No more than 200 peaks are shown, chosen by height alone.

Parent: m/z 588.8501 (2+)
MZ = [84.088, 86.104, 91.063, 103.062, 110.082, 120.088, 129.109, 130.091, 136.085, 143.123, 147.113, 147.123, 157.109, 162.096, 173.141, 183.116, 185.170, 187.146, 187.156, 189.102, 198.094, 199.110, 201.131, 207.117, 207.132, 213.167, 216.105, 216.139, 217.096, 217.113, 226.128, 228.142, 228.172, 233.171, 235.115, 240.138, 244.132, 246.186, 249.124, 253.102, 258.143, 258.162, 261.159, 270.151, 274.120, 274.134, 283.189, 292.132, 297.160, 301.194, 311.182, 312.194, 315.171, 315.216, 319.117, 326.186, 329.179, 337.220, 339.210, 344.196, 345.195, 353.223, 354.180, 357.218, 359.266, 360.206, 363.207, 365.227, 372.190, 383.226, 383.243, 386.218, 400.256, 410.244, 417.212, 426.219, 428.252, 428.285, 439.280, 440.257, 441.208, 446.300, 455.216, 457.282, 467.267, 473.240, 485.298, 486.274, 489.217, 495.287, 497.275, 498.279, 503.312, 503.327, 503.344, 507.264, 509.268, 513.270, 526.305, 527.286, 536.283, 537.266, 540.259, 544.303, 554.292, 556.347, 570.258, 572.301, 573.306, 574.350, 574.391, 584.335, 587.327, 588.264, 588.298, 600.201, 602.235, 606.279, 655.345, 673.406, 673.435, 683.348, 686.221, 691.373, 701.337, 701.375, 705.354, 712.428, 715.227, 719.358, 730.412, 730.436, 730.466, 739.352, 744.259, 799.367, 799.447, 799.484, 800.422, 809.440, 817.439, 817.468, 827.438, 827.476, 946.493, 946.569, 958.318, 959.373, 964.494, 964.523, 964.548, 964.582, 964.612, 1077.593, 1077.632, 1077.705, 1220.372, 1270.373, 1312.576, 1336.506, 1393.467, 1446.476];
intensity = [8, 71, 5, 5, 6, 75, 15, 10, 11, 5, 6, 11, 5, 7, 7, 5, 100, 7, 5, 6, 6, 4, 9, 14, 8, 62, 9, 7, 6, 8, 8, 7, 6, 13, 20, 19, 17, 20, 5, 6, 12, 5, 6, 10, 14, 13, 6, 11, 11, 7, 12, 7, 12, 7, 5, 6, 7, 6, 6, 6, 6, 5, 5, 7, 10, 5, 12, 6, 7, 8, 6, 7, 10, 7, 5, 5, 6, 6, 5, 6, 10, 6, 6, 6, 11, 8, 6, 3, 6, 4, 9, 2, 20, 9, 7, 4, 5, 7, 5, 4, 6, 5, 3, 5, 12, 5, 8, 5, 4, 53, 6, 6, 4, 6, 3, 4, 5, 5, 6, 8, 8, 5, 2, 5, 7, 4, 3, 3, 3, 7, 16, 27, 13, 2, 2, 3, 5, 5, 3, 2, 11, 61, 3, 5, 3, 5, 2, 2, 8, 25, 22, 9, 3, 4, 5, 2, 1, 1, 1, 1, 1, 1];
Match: VLFSGVAGSLVK 0.99
PTMs: none; Chemical formula: C55H93N13O15; Theoretical neutral mass: 1175.6914 Da; Share of listed intensity explained: 36%; Bonds covered: 11 of 11; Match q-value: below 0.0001; From protein: Aminodeoxyfutalosine nucleosidase (mtnN, O24915); Residues: 74-85; Taxon: Helicobacter pylori; Measured neutral mass: 1175.686 Da; Residues the ladder does not order: none
Explained peaks: 185.17 [a2]; 213.17 [b2]; 817.47 [y9]; 574.35 [y6]; 730.44 [y8]; 964.55 [y10]; 503.31 [y5]; 246.19 [y2]; 240.14 [int GSL-H2O]; 244.13 [int SGV]; 274.12 [int FSG-H2O]; 315.17 [int SGVA]; 258.14 [int GSL]; 292.13 [int FSG]; 130.09 [y1-NH3]; 359.27 [y3]; 673.44 [y7]; 357.22 [y8-NH3++]; 329.18 [int AGSL]; 446.30 [y4]; 428.29 [y4-H2O]; 485.30 [y5-H2O]; 147.11 [y1]; 228.17 [y2-H2O]; 337.22 [y7++]; 799.48 [y9-H2O]; 1077.63 [y11]; 946.57 [y10-H2O]; 556.35 [y6-H2O]; 486.27 [b5-H2O]; 800.42 [b9-H2O]; 712.43 [y8-H2O]

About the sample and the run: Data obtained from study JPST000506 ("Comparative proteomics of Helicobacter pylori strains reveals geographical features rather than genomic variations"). Experimental condition: organism: Helicobacter pylori. The digesting enzyme was trypsin.